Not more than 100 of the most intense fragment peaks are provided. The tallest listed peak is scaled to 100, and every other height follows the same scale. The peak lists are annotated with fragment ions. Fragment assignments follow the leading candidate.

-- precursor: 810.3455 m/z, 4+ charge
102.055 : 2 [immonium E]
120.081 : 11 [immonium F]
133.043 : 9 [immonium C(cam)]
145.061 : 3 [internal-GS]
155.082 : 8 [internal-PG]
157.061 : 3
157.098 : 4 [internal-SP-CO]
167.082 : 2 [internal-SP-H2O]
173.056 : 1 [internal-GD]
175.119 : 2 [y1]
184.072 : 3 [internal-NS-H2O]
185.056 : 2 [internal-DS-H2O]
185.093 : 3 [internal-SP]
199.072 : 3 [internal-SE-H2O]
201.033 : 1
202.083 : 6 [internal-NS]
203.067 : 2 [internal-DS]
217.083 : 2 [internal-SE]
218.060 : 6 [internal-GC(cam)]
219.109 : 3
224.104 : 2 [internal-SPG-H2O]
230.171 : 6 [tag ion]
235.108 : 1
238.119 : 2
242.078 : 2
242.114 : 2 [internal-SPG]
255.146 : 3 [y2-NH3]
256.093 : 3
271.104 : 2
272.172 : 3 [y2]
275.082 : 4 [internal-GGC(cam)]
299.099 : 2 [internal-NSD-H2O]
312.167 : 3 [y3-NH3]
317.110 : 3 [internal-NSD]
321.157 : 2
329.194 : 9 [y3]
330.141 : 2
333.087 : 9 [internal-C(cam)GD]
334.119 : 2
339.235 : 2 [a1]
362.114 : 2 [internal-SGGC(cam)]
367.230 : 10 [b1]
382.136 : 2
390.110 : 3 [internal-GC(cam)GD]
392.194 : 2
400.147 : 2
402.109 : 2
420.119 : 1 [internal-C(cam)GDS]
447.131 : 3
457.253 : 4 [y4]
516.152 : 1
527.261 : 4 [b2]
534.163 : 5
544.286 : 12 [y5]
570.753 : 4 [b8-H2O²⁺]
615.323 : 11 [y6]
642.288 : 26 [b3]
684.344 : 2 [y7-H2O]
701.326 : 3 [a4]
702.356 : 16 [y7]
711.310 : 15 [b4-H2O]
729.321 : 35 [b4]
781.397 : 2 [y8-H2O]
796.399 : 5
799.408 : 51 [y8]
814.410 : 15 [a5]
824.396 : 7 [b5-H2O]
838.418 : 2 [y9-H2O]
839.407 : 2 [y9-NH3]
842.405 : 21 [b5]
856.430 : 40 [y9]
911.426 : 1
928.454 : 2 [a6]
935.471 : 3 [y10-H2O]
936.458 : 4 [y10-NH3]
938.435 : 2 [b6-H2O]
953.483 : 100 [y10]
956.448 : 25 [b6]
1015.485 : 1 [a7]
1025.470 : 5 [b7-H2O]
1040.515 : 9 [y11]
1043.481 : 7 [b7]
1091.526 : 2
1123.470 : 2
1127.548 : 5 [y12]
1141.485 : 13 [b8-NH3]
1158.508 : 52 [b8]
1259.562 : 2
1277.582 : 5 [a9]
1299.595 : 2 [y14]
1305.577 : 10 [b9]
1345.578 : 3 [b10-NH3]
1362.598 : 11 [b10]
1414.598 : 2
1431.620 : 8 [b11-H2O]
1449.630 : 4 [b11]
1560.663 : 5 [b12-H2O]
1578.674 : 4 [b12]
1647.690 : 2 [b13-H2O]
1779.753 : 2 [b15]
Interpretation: (tmt)-HC(cam)DSINSDFGSESGGC(cam)GDSSPGPSASQGPR
Posterior probability: 99%
Modified residues: a TMT 6/10/11-plex tag on the N-terminus, carbamidomethylation on C2 and carbamidomethylation on C16; Theoretical neutral mass: 3237.3526 Da; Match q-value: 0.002; Source protein: Serine/threonine-protein kinase Nek9 (NEK9, Q8TD19); Position in protein: 10-39; Organism: Homo sapiens; Measured neutral mass: 3237.353 Da

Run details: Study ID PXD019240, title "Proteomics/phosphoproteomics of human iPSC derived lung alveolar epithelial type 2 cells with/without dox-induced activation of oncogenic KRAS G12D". The biological source of the sample is Homo sapiens. The sample: strain: iPSC line with NKX2-1 GFP and SFTPC tdTomato reporters; material: iPSC-derived alveolar epithelial type 2 cells; genotype: doxycycline-inducible KRAS G12D in AAVS1; extract: whole proteome; tmt mix: doxycycline vs vehicle. Digestion was done with trypsin. Measured on Q Exactive HF-X. Fragments with a clear isotope pattern were recalculated as singly charged ions.